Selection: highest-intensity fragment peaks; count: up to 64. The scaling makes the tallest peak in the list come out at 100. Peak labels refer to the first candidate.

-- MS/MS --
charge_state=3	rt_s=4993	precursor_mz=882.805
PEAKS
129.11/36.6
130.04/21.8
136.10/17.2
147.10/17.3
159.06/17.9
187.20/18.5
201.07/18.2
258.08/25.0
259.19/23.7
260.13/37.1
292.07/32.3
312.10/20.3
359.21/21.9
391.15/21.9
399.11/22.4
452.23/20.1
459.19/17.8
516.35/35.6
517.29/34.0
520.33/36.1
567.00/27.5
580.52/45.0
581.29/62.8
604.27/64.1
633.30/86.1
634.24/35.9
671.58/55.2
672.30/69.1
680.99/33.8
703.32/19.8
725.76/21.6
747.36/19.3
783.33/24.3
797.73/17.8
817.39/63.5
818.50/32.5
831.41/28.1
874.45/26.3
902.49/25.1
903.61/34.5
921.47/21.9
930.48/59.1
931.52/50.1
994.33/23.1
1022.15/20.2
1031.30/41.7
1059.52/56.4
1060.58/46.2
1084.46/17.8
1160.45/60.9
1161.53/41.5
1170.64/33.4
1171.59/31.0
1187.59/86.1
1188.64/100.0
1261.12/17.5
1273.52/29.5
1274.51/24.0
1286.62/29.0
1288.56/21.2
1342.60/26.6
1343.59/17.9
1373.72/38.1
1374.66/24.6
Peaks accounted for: 147.10 (y1) | 260.13 (y2) | 359.21 (y3) | 517.29 (y5) | 604.27 (y6) | 703.32 (y7) | 817.39 (y8) | 930.48 (y9) | 1059.52 (y10) | 1187.59 (y11) | 1286.62 (y12) | 1373.72 (y13) | 292.07 (b3) | 391.15 (b4) | 520.33 (b5) | 633.30 (b6) | 831.41 (b8) | 902.49 (b9) | 1031.30 (b10) | 516.35 (b10(2+)) | 1160.45 (b11) | 1273.52 (b12) | 680.99 (b13(2+)) | 1022.15 (b19(2+)) | 129.11 (y1-H2O) | 1342.60 (b13-H2O) | 874.45 (a9) | 634.24 (b6 isotope) | 818.50 (y8 isotope) | 1060.58 (y10 isotope) | 1161.53 (b11 isotope) | 1274.51 (b12 isotope) | 1343.59 (b13-H2O isotope) | 1374.66 (y13 isotope)
Possible sequences: {"PGHVELPTAEELSVQELNVSSAVLK": 0.99}
Calculated monoisotopic mass: 2645.3912 Da
Cleavages seen: 20 of 24
Species: Xenopus laevis
Precursor neutral mass: 2645.393 Da
Order not fixed by the main ion series: P1-H3, P7-T8, S21-A22

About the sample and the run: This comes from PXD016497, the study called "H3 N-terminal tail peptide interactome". Organism(s): Xenopus laevis. Sample details: material: egg extract; extract: biotinylated H3.3 N-terminal tail peptide pull-down, streptavidin beads. For digestion, trypsin was used. Spectra were acquired by HCD fragmentation; the instrument was Orbitrap Fusion. Expect fragment mass errors of up to 0.5 m/z.